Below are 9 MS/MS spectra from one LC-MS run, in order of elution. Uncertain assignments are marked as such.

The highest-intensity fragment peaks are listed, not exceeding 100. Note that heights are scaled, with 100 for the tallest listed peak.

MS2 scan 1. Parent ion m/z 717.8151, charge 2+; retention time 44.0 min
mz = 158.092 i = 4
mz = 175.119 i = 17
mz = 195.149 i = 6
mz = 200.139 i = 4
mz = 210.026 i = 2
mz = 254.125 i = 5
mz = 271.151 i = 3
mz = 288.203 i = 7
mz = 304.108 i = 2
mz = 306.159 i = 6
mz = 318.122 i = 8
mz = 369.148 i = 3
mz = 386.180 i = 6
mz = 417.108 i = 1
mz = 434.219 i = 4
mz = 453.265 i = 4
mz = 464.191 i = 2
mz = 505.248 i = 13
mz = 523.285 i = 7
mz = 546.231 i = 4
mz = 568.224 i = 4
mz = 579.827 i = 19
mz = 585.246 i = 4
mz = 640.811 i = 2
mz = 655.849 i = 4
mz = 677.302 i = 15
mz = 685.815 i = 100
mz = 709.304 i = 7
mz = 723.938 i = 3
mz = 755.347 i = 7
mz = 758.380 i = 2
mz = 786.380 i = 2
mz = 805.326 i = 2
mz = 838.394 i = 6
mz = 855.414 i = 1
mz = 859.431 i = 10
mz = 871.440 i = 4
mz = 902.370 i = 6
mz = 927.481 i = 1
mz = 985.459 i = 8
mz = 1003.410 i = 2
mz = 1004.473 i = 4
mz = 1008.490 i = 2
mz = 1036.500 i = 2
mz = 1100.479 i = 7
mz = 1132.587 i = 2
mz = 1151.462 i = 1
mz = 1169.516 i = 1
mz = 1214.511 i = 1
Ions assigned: 175.119: y1; 585.246: y4; 755.347: y6; 902.370: y7; 271.151: b2; 386.180: b3; 1100.479: b9; 158.092: y1-NH3; 318.122: y2-NH3; 568.224: y4-NH3; 985.459: y8-CH4SO; 254.125: b2-NH3; 369.148: b3-NH3; 685.815: precursor-CH4SO++; 709.304: precursor-NH3++
Suggested sequence: NRDFM(+15.99)GLSYC(+57.02)R
Certainty: 0.99
Lower-ranked matches: -

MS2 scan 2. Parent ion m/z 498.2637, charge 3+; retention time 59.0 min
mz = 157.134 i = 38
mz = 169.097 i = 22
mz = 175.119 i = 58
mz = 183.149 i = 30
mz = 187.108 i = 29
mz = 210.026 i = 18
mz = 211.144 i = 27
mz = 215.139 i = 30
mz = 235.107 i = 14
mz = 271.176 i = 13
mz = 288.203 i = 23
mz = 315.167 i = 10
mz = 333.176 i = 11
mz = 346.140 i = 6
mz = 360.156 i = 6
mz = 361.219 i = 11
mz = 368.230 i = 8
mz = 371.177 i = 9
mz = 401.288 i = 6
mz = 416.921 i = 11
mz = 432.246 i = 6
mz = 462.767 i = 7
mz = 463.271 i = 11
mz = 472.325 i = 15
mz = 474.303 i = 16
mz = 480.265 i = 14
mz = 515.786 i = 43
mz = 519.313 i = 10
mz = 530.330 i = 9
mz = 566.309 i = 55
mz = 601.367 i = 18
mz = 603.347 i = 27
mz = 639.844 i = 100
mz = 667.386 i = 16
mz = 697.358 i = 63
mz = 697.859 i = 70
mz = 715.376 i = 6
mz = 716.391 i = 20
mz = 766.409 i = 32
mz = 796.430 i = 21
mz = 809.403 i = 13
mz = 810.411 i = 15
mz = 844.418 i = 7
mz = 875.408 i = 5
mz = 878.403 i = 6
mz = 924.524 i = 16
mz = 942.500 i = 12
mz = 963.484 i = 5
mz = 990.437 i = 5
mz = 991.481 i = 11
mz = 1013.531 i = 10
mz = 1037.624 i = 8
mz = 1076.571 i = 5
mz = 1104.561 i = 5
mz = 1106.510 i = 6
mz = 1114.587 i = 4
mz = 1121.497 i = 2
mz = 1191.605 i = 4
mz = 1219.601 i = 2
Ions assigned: 175.119: y1; 288.203: y2; 401.288: y3; 472.325: y4; 601.367: y5; 716.391: y6; 480.265: y8++; 515.786: y9++; 566.309: y10++; 639.844: y11++; 697.358: y12++; 271.176: y2-NH3; 942.500: y8-NH3; 1013.531: y9-NH3; 1114.587: y10-NH3; 187.108: a2; 697.859: y12++ 13C
Suggested sequence: VDFTASRDEAIIR
Certainty: 0.99
Lower-ranked matches: -
Likely also present: LEPLIKEHIELR, 3+, precursor 497.30. Ions: 530.330: y4; 667.386: y5; 796.430: y6; 924.524: y7

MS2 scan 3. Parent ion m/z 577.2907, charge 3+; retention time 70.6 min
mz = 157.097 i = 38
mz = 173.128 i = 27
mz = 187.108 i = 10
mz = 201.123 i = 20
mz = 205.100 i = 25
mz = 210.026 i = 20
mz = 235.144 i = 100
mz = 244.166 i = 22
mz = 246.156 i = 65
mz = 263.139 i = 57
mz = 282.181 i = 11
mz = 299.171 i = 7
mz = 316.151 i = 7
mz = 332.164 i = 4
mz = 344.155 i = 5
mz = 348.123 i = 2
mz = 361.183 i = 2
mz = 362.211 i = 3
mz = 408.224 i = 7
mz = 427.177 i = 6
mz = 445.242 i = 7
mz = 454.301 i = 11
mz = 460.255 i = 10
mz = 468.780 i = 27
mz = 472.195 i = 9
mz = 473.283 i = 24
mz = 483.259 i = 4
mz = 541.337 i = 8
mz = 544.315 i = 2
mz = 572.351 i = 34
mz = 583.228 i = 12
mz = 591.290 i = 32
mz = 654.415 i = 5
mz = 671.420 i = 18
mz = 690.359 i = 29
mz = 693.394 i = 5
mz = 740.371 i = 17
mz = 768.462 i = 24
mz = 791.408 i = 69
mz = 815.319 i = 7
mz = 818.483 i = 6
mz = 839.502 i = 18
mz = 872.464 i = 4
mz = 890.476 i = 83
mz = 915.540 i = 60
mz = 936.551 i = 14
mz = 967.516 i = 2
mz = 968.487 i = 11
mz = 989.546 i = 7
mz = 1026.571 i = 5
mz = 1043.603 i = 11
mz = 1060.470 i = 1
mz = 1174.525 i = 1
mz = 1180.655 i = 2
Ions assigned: 473.283: y4; 572.351: y5; 671.420: y6; 818.483: y7; 915.540: y8; 1043.603: y9; 1180.655: y10; 348.123: b3; 815.319: b7; 1026.571: y9-NH3; 740.371: y13-H2O++; 205.100: a2; 299.171: internal VAQ
Suggested sequence: TMDMAHQPFVVAQVR
Certainty: 0.99
Lower-ranked matches: -

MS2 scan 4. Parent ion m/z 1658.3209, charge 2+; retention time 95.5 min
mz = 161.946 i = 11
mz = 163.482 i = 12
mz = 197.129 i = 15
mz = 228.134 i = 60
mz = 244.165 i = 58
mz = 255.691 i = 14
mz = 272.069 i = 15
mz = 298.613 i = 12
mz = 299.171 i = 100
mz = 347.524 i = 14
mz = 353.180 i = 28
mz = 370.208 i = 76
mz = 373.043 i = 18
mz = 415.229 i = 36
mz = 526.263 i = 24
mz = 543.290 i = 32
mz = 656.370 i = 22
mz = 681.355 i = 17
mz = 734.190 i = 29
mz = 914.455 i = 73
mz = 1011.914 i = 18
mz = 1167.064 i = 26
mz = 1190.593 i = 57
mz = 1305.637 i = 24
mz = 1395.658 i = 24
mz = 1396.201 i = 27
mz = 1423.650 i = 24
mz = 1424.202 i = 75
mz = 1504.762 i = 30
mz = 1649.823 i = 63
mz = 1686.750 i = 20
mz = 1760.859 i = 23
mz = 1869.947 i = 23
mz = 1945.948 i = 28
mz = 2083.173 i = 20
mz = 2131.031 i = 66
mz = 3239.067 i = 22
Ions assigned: 244.165: y2; 415.229: y4; 543.290: y5; 656.370: y6; 914.455: y8; 1190.593: y10; 1305.637: y11; 1504.762: y13; 1760.859: y16; 1945.948: y18; 2131.031: y20; 228.134: b2; 299.171: b3; 370.208: b4; 526.263: y5-NH3; 353.180: b4-NH3
Suggested sequence: VQAAVGPMTESLGQGQGQAAKDYIEELQGNPK isolated at M+1
Certainty: 0.55
Lower-ranked matches: VQAAVGPMTESLGEGQGQAAKDYIEELQGNPK, probability 0.30

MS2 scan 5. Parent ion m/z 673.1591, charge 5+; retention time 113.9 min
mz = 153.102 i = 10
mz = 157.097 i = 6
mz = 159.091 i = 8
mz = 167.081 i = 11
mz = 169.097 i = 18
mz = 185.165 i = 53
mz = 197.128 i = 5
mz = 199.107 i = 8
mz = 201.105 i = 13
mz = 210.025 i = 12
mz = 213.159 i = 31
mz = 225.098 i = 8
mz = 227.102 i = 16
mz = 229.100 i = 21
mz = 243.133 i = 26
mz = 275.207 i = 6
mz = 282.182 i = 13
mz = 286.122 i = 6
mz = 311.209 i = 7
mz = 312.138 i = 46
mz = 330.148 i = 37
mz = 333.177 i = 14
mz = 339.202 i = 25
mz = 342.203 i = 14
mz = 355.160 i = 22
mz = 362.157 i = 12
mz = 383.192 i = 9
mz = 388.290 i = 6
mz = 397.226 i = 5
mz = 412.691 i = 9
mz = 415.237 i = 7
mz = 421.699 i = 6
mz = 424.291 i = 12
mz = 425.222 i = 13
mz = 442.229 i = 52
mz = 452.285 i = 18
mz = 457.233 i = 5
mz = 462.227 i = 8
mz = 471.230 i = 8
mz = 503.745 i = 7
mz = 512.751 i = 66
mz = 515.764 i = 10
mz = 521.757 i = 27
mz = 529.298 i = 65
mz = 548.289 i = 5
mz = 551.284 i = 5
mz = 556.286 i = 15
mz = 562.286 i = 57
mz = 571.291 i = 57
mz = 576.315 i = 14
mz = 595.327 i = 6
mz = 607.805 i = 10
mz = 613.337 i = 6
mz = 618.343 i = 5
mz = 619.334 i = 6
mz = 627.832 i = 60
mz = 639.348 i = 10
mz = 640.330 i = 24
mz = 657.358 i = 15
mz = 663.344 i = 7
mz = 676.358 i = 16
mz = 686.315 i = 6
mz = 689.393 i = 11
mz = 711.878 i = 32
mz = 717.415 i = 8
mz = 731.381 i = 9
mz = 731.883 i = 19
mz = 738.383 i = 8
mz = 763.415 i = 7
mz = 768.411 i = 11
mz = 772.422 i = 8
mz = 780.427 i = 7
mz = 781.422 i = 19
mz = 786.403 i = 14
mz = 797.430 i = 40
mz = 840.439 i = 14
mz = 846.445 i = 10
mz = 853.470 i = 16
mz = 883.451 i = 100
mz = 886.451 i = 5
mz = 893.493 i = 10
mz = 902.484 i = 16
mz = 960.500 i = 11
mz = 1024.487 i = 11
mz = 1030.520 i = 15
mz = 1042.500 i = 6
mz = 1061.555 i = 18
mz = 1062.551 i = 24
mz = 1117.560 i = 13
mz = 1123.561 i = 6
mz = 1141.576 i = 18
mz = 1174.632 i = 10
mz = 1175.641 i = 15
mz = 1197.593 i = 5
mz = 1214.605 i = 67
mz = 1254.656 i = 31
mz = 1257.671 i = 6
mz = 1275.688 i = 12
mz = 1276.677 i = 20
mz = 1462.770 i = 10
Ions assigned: 333.177: y3; 529.298: y5; 657.358: y6; 786.403: y7; 883.451: y8; 442.229: y8++; 1030.520: y9; 515.764: y9++; 1117.560: y10; 1214.605: y11; 607.805: y11++; 225.098: b2; 362.157: b3; 421.699: b8++; 471.230: b9++; 1042.500: b10; 521.757: b10++; 1141.576: b11; 571.291: b11++; 1254.656: b12; 627.832: b12++; 676.358: b13++; 711.878: b14++; 853.470: b17++; 902.484: b26+++; 639.348: y6-H2O; 640.330: y6-NH3; 412.691: b8-H2O++; 462.227: b9-H2O++; 1024.487: b10-H2O; 512.751: b10-H2O++; 1123.561: b11-H2O; 562.286: b11-H2O++; 893.493: b18-NH3++; 157.097: internal VG; 169.097: internal PA; 185.165: internal VL-CO; 197.128: internal PV; 199.107: internal PE-CO; 201.105: internal PM-CO; 213.159: internal VL; 227.102: internal PE; 229.100: internal PM; 282.182: internal LPA; 312.138: internal PMT-H2O; 330.148: internal PMT; 339.202: internal PALG; 355.160: internal PEQ; 383.192: internal PVGE; 452.285: internal PALGL; 551.284: internal PEQPV; 686.315: internal PSFPEQ
Suggested sequence: SHHPPQGTVTVLPALGLPMTLPSFPEQPVGEK
Certainty: 0.99
Lower-ranked matches: -

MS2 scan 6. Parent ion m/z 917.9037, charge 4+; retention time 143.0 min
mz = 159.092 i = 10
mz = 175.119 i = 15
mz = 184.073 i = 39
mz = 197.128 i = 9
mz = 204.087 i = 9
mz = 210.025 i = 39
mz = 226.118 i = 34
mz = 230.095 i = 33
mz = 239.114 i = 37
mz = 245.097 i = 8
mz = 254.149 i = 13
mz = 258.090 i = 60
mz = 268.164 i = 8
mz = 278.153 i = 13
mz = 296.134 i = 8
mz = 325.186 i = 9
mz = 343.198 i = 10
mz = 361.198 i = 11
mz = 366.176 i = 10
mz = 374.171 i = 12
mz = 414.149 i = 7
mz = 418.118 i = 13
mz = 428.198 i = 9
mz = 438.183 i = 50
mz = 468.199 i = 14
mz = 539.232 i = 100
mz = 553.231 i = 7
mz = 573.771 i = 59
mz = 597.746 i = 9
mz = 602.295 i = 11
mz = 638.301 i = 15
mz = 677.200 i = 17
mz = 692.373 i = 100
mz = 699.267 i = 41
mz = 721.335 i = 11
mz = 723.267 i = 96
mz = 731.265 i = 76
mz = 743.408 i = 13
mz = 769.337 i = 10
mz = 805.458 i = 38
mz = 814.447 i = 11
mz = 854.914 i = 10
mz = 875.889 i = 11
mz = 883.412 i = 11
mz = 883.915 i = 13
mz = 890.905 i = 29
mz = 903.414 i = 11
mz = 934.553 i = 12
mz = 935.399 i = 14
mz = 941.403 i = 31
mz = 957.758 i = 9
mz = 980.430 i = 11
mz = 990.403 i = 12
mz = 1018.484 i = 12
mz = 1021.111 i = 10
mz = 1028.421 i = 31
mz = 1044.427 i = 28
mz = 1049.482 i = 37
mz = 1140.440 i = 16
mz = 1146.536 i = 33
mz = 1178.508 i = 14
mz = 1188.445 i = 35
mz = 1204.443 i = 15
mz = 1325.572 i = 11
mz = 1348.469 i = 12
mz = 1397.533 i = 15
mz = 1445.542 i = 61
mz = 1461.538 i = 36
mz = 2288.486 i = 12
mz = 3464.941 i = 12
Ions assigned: 278.153: y2; 438.183: y3; 539.232: y4; 638.301: y5; 769.337: y6; 941.403: y8; 1028.421: y9; 1188.445: y10; 1348.469: y11; 1445.542: y12; 723.267: y12++; 245.097: b2; 935.399: b8; 1018.484: b19-H2O++; 268.164: internal VAP; 343.198: internal VDK; 428.198: internal VAPC(+57.02); 677.200: internal PC(+57.02)C(+57.02)SGD
Suggested sequence: M(+15.99)PQASFQEMGGM(+15.99)VDKIVATVAPC(+57.02)C(+57.02)SGDMVTC(+57.02)MK
Certainty: 0.55
Lower-ranked matches: M(+15.99)PQASFQEM(+15.99)GGMVDKIVATVAPC(+57.02)C(+57.02)SGDMVTC(+57.02)MK, probability 0.35

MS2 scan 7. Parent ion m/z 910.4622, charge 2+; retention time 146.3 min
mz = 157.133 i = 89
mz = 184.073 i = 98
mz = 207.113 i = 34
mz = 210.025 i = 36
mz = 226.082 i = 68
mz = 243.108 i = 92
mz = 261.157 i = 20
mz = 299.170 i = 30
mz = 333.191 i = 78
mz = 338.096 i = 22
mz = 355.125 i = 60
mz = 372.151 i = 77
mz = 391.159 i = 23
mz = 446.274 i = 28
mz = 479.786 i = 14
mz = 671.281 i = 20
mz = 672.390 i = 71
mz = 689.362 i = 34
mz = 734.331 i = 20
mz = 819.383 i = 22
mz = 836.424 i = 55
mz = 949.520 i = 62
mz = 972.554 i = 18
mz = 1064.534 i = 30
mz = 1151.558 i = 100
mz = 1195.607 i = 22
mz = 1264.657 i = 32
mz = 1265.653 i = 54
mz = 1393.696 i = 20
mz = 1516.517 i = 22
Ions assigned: 333.191: y2; 446.274: y3; 689.362: y5; 836.424: y6; 949.520: y7; 1064.534: y8; 1151.558: y9; 1264.657: y10; 1393.696: y11; 299.170: b3; 157.133: a2; 243.108: internal NQ; 261.157: internal LF; 372.151: internal NQE; 391.159: internal FNE
Suggested sequence: AINQELSDLFNELWK
Certainty: 0.99
Lower-ranked matches: -

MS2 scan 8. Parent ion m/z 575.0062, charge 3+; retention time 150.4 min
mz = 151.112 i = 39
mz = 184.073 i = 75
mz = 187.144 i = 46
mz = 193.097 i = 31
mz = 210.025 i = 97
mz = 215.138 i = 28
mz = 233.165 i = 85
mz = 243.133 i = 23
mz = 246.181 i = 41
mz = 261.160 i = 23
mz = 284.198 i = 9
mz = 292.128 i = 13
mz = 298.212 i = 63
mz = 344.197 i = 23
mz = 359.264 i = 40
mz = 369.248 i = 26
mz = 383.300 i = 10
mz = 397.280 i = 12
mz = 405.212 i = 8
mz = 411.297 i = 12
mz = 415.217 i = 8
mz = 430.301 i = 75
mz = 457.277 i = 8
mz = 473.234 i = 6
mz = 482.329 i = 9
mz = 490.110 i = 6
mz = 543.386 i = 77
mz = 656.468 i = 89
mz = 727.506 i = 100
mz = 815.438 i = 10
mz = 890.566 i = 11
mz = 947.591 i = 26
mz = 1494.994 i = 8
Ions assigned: 246.181: y2; 359.264: y3; 430.301: y4; 543.386: y5; 656.468: y6; 727.506: y7; 890.566: y8; 947.591: y9; 261.160: b2; 344.197: b3-H2O; 457.277: b4-H2O; 233.165: a2; 187.144: internal TL-CO; 215.138: internal TL; 243.133: internal LE; 284.198: internal ALV; 292.128: internal GYA; 298.212: internal ALL; 369.248: internal ALLA; 397.280: internal LALV; 405.212: internal GYAL; 411.297: internal LLAL; 415.217: internal TLEA
Suggested sequence: LFTLEATGYALLALVK
Certainty: 0.99
Lower-ranked matches: -

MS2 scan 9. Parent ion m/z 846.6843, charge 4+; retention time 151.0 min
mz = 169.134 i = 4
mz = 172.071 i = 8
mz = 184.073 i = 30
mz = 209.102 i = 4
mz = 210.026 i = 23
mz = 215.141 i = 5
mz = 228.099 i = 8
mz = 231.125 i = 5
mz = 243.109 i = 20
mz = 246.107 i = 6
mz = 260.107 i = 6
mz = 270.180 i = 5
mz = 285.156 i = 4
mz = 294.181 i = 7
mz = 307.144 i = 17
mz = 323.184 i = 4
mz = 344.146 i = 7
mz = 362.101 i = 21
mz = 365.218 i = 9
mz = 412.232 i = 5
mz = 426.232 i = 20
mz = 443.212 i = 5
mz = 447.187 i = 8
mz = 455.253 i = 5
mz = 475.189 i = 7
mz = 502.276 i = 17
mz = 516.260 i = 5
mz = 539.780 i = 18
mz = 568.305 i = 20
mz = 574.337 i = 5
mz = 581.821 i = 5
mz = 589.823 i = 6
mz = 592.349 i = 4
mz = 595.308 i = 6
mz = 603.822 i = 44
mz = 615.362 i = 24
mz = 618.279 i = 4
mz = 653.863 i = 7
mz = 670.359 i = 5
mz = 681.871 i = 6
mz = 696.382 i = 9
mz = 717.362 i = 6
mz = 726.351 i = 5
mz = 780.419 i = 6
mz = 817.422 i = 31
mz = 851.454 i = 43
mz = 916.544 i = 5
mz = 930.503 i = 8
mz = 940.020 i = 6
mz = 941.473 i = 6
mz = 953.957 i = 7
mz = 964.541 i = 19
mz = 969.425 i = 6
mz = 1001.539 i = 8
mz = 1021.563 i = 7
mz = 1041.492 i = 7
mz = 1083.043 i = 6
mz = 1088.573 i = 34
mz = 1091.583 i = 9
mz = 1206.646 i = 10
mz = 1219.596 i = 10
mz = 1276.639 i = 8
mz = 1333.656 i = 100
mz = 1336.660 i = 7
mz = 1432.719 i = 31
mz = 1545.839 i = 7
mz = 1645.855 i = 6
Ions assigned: 294.181: y2; 365.218: y3; 502.276: y4; 615.362: y5; 817.422: y7; 930.503: y8; 323.184: b3; 592.349: b6; 780.419: b8; 851.454: b9; 426.232: b9++; 964.541: b10; 1021.563: b11; 568.305: b12++; 1206.646: b13; 603.822: b13++; 681.871: b15++; 595.308: b13-NH3++; 1432.719: b30-H2O++; 243.109: internal GNA; 260.107: internal MGA; 270.180: internal GVI; 285.156: internal IGN; 344.146: internal DDL; 362.101: internal MDD; 443.212: internal DDLV; 475.189: internal LMDD
Suggested sequence: KHGGVIMGAIGNAVGLMDDLVGGM(+15.99)SGLSDLHAFK
Certainty: 0.50
Lower-ranked matches: KHGGVIMGAIGNAVGLM(+15.99)DDLVGGMSGLSDLHAFK, probability 0.35

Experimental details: The sample was obtained from Salmo salar. Experimental condition: material: blood plasma. Cleaved with trypsin. Note that the instrument was Q Exactive.